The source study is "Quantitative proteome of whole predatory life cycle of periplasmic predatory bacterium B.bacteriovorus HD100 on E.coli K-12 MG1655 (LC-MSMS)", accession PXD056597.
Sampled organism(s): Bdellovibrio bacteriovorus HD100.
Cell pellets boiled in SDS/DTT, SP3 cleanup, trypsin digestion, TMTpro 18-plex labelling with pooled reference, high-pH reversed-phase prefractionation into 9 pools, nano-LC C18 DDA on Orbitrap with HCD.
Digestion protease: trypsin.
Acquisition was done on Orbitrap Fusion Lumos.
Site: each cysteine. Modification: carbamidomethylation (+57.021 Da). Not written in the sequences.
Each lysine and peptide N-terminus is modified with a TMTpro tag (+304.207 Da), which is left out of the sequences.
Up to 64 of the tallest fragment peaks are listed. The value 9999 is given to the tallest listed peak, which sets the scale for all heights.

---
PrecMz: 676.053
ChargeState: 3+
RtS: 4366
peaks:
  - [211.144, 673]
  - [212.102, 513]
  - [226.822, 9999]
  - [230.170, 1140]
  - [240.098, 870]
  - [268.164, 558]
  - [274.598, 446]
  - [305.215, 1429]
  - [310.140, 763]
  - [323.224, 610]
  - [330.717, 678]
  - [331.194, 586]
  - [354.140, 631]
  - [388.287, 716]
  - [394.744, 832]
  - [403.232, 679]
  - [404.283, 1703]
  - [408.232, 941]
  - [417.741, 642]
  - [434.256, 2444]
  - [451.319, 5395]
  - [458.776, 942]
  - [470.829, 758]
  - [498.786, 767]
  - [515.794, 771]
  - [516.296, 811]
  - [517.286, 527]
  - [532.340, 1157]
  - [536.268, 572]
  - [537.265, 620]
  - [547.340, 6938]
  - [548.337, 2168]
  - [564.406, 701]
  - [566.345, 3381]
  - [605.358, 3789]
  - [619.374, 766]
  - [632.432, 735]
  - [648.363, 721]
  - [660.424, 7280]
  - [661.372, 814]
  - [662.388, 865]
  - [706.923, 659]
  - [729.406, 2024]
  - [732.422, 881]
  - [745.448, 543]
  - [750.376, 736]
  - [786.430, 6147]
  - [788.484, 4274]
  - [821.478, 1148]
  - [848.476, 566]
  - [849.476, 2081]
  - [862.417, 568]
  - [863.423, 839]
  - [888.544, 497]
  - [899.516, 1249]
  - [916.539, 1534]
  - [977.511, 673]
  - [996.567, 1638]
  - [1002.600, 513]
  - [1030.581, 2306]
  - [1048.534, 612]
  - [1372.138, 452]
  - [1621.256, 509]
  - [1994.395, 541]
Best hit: ELLQQNPLGYDK (favoured); or ELLQQNPIGYDK (outside chance)
These differ only by I and L, which have the same mass.
Precursor neutral mass: 2025.137 Da
Peaks accounted for for the first candidate:
211.144 int(PL)
212.102 int(NP)
268.164 int(PLG)
305.215 tag ion
434.256 b1
451.319 y1
498.786 y6^2
547.340 b2
548.337 y2-18
566.345 y2
632.432 a3
660.424 b3
729.406 y3
786.430 y4
788.484 b4
888.544 a5
899.516 y5
916.539 b5
996.567 y6
1030.581 b6